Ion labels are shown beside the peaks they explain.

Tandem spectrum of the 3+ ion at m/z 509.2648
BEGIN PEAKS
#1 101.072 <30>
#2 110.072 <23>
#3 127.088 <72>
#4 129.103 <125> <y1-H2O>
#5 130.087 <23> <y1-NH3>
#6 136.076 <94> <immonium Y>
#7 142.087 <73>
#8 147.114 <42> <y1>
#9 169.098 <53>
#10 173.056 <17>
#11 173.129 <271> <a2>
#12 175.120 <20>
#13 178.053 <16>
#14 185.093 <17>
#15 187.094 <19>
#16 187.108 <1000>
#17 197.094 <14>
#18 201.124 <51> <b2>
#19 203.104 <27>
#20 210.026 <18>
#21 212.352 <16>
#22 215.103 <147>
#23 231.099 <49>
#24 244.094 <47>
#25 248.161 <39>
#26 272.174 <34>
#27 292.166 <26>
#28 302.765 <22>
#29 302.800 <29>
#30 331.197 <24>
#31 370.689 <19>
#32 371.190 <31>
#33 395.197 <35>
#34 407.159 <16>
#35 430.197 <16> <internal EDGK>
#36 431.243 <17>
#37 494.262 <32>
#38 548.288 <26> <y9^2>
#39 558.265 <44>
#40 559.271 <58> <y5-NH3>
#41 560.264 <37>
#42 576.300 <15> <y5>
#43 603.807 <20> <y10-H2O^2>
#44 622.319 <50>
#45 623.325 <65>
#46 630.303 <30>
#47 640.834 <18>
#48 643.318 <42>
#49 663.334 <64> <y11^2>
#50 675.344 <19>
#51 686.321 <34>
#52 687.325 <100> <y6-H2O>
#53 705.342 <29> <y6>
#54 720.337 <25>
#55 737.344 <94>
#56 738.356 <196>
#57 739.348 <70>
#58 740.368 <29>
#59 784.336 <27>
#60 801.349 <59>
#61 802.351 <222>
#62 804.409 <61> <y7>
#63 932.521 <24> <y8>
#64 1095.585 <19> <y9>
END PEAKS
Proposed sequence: TVTEYKVEEDGKK
Reliability: almost certain
Modifications: none; Monoisotopic mass: 1524.7672 Da; Precursor error: +3.5 ppm; Explained intensity: 25%; Protein match: Eukaryotic translation initiation factor 3 subunit G (Eif3g, Q5RK09); Location: 66-78; Species: Rattus norvegicus; Neutral mass: 1524.773 Da

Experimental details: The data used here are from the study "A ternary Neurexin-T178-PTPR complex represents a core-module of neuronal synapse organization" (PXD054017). The study's record names Mus musculus and Rattus norvegicus. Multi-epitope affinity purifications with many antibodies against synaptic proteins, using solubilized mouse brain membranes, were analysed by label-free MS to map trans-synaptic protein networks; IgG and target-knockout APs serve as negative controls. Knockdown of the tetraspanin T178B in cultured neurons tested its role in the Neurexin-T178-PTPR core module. The protease here was trypsin. Fragmentation type: HCD.